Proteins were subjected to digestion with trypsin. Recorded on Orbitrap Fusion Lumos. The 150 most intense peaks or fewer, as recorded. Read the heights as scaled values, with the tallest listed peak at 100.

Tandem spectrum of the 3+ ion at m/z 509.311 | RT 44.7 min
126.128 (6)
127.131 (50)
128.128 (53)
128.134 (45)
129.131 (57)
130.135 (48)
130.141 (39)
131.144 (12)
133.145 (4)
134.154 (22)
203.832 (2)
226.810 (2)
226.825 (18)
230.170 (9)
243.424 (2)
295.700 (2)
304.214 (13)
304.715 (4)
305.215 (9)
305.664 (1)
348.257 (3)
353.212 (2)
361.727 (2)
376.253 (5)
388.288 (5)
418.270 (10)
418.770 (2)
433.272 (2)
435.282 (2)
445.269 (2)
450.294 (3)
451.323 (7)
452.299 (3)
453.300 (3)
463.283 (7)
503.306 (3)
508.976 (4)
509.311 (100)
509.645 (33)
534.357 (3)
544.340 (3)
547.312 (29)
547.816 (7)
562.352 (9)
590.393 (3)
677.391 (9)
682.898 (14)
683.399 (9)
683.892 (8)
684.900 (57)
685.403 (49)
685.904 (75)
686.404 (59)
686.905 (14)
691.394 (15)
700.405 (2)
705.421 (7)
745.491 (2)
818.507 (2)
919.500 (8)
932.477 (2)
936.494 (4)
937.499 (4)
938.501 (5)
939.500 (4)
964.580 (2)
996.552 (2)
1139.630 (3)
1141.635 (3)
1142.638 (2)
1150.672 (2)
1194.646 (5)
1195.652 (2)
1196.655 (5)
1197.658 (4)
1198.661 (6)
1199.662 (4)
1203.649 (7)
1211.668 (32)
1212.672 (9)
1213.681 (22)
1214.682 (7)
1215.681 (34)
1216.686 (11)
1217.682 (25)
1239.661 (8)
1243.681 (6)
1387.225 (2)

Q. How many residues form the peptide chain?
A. 8 residues.

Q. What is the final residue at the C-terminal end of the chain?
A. Residue: lysine (K).

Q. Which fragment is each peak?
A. [(509.311, "precursor+++"), (129.131, "reporter ion"), (128.128, "reporter ion"), (127.131, "reporter ion"), (130.135, "reporter ion"), (128.134, "reporter ion"), (130.141, "reporter ion"), (509.645, "precursor+++ isotope"), (134.154, "reporter ion"), (691.394, "b4"), (304.214, "y2++"), (131.144, "reporter ion"), (418.270, "y4++"), (305.215, "tag ion"), (562.352, "b3"), (919.500, "b6"), (463.283, "b2"), (705.421, "y3-NH3"), (451.323, "y1"), (126.128, "reporter ion"), (376.253, "b1"), (133.145, "reporter ion"), (304.715, "y2++ isotope"), (348.257, "a1"), (534.357, "a3"), (544.340, "b3-H2O"), (590.393, "y2-NH3"), (503.306, "precursor-H2O+++"), (818.507, "y4-NH3"), (964.580, "y5"), (1150.672, "y7"), (353.212, "y3-NH3++"), (445.269, "b2-H2O"), (418.770, "y4++ isotope"), (361.727, "y3++"), (295.700, "y2-NH3++")]

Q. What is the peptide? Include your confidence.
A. (+304.21)-ASVEIDRK(+304.21)
Confidence: almost certain

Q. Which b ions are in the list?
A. b1, b2, b3, b4 and b6.

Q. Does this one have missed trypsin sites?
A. 1, located after R7.

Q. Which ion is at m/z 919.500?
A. Ion: b6. m/z: 919.500. Corresponds to the first 6 residues (ASVEID), charge 1+.

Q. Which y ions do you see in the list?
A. y1, y2, y3, y4, y5 and y7.